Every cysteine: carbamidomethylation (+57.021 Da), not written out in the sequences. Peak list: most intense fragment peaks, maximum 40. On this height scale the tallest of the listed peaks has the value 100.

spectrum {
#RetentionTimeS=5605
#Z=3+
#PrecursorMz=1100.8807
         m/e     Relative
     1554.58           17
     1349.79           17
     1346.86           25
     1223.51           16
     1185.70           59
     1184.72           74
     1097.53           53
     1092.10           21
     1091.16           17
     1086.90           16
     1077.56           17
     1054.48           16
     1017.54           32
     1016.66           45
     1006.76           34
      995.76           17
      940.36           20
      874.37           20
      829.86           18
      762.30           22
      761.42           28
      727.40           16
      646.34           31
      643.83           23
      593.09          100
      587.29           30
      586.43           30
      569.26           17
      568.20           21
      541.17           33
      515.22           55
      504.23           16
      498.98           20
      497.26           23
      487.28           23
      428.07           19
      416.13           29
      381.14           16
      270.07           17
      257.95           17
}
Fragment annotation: 270.07 [b_3-NH3] | 381.14 [y_8++] | 416.13 [b_4] | 487.28 [y_5-NH3 or a_5] | 497.26 [b_5-H2O] | 504.23 [y_5] | 515.22 [b_5] | 568.20 [b_6-H2O] | 586.43 [b_6] | 593.09 [y_13++] | 646.34 [y_7] | 761.42 [y_8] | 874.37 [y_9] | 1016.66 [y_11] | 1017.54 [y_11 iso1] | 1184.72 [y_13] | 1185.70 [y_13 iso1]
Rank 1: ASQEVAPDFASVEIGVETGGATPAAALDAASQAAK
Probability: 90%
Modifications: none; Calculated mass: 3299.6157 Da; Mass error: +1.4 ppm; Share of listed intensity explained: 55%; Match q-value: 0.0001; Species: Methylorubrum extorquens

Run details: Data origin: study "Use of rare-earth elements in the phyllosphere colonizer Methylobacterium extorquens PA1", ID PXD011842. Derived from Methylorubrum extorquens PA1. Conditions of this sample: strain: PA1; material: bacterial cells; setting: in planta (Arabidopsis thaliana phyllosphere). The sample was digested using trypsin. Instrument: Orbitrap Fusion, HCD. Fragment m/z values are accurate only to about 0.5.